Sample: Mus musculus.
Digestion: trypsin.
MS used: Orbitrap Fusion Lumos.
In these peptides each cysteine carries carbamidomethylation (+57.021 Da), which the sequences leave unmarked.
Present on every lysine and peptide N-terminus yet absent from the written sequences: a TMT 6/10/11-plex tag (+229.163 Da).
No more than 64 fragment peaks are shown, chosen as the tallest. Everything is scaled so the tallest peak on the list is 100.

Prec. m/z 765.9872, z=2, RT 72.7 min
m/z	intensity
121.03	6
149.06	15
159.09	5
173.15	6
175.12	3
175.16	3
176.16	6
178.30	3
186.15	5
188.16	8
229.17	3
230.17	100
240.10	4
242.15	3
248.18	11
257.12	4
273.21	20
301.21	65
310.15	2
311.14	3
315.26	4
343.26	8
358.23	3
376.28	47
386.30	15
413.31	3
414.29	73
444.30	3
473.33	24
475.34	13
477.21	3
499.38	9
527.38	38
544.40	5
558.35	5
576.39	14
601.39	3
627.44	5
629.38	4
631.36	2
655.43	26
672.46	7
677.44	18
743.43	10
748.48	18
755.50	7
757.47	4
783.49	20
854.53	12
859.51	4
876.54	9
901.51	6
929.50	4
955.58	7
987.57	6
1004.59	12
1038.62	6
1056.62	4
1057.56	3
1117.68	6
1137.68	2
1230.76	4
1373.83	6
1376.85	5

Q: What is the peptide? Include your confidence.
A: ALIQQATTVK, almost certain

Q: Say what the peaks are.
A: y1 at 376.28, y2 at 475.34, y3 at 576.39, y4 at 677.44, y5 at 748.48, y6 at 876.54, y7 at 1004.59, y8 at 1117.68, y9 at 1230.76, b1 at 301.21, b2 at 414.29, b3 at 527.38, b4 at 655.43, b5 at 783.49, b6 at 854.53, b7 at 955.58, b8 at 1056.62, y6-NH3 at 859.51, y7-NH3 at 987.57, b8-H2O at 1038.62, b9-H2O at 1137.68, a1 at 273.21, a2 at 386.30, a3 at 499.38, a4 at 627.44, a5 at 755.50, p-NH3++ at 757.47, IQ internal at 242.15, QQ internal at 257.12, whole tag at 230.17

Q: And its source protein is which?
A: Large ribosomal subunit protein uL6 (Rpl9, P51410), residues 159 to 168 (not unique: other genes encoding it, 1).

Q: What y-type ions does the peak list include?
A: y1, y2, y3, y4, y5, y6, y7, y8 and y9.

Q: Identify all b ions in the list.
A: b1, b2, b3, b4, b5, b6, b7 and b8.